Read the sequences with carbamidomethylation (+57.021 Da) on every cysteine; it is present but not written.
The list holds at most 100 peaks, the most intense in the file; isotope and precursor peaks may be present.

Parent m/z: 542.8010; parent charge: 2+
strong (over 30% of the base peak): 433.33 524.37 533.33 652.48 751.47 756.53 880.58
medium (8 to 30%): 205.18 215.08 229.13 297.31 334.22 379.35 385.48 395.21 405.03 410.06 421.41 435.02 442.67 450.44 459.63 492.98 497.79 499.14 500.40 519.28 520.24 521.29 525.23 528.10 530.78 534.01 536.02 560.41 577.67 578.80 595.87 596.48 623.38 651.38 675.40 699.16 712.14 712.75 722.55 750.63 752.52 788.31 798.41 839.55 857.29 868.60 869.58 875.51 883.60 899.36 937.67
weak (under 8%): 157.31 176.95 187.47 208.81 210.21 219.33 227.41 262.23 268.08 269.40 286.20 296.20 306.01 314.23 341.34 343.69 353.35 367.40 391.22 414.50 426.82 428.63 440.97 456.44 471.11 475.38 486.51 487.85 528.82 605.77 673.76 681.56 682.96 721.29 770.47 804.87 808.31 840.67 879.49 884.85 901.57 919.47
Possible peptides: {"FGEVLEISGK[+6.0201]": 0.99}
Chemical formula: C43[13C]6H79N11O16
Calculated mass: 1083.5908 Da
Protein: Phosducin-like protein 3 (Pdcl3, Q8BVF2)
Location: 92-101
Taxon: Mus musculus
Observed mass: 1083.587 Da
Order taken from the database: L5-E6, G9-K10
Matched peaks:
m/z 205.18: b2
m/z 210.21: y2
m/z 297.31: y3
m/z 334.22: b3
m/z 433.33: b4
m/z 533.33: parent-H2O²⁺
m/z 652.48: y6
m/z 675.40: b6
m/z 751.47: y7
m/z 752.52: y7 13C
m/z 770.47: b7-H2O
m/z 788.31: b7
m/z 875.51: b8
m/z 880.58: y8
m/z 937.67: y9

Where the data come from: The sample originates from Mus musculus. Conditions of this sample: strain: TtT/GF; material: cultured cells; silac mix: vehicle (light) and TGFβ (heavy); fraction: fraction 3. The enzyme used for digestion was trypsin. Recorded on LTQ Orbitrap. MS2 resolution: low (0.5 m/z tolerance).